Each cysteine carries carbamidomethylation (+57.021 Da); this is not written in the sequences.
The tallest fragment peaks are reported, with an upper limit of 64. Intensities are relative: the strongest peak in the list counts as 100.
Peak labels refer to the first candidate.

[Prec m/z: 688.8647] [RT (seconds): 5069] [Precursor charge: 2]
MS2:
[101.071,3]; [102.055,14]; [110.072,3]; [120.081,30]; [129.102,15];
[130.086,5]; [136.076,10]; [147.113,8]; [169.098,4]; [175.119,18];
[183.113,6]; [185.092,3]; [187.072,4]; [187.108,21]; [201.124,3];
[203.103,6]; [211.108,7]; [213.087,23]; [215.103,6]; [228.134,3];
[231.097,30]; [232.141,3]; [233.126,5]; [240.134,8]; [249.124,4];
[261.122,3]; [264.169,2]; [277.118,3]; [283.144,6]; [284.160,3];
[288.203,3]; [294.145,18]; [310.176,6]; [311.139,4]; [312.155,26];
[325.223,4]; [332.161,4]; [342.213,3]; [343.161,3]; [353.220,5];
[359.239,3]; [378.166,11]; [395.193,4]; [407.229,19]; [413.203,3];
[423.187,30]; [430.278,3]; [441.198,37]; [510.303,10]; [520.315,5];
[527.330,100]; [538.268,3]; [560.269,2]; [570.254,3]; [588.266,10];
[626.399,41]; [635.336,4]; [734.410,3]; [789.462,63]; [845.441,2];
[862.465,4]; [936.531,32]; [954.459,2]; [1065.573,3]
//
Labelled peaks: imm Q at 101.07, imm E at 102.06, imm F at 120.08, imm Y at 136.08, internal PA at 169.10, y1 at 175.12, a2 at 183.11, internal VT at 201.12, internal TE-CO at 203.10, b2 at 211.11, internal TE-H2O at 213.09, internal TE at 231.10, internal PAA at 240.13, internal EF-CO at 249.12, internal EF at 277.12, internal FY-CO at 283.14, a3 at 284.16, y2 at 288.20, b3-H2O at 294.15, internal FY at 311.14, b3 at 312.16, y3-NH3 at 342.21, internal PAAI at 353.22, y3 at 359.24, internal TEF at 378.17, a4 at 413.20, b4-H2O at 423.19, y4 at 430.28, b4 at 441.20, y5-NH3 at 510.30, y5 at 527.33, a5 at 560.27, b5-H2O at 570.25, b5 at 588.27, y6 at 626.40, y7 at 789.46, y8 at 936.53, y9 at 1065.57
Candidate peptides: {"[Gln->pyro-Glu]-QVTEFYVPAAIR": "99%"}
Modified residues: cyclisation to pyroglutamate on the N-terminus
Molecular formula: C65H97N15O18
Calculated mass: 1375.7136 Da
Matched intensity: 80%
Bond coverage: 10 of 11

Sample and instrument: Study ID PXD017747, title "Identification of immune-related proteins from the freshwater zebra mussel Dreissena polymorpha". Sample species: Dreissena polymorpha. The proteins underwent trypsin digestion. The instrument in this experiment was Q Exactive HF.